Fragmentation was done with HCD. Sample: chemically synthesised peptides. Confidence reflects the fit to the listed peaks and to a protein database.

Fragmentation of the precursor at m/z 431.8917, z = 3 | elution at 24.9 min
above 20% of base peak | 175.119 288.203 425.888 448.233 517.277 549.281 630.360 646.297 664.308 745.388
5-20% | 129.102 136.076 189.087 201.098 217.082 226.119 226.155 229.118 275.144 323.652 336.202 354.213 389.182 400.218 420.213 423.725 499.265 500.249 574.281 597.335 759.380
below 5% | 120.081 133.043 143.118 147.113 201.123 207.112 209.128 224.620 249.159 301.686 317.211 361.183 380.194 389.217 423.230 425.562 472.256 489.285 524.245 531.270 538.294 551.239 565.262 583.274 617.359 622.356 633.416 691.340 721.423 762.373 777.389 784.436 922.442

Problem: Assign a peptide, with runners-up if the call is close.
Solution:
* KPQYLDTC(cam)IR: 99%

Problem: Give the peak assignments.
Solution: 133.043 imm. C(cam), 136.076 imm. Y, 175.119 y1, 189.087 int. DT-CO, 201.123 int. LD-CO, 209.128 b2-NH3, 217.082 int. DT, 224.620 y3^2+, 226.119 int. PQ, 226.155 b2, 229.118 int. LD, 275.144 y4^2+, 288.203 y2, 323.652 y5-H2O^2+, 336.202 b3-H2O, 354.213 b3, 380.194 y6-H2O^2+, 389.182 int. PQY, 423.725 b7^2+, 425.888 prec-H2O^3+, 448.233 y3, 489.285 a4, 499.265 b4-H2O, 500.249 b4-NH3, 517.277 b4, 531.270 y4-H2O, 549.281 y4, 574.281 y9-H2O^2+, 630.360 b5, 646.297 y5-H2O, 664.308 y5, 745.388 b6, 759.380 y6-H2O, 777.389 y6, 922.442 y7-H2O

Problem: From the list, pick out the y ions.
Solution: y1, y2, y3, y4, y5 and y6.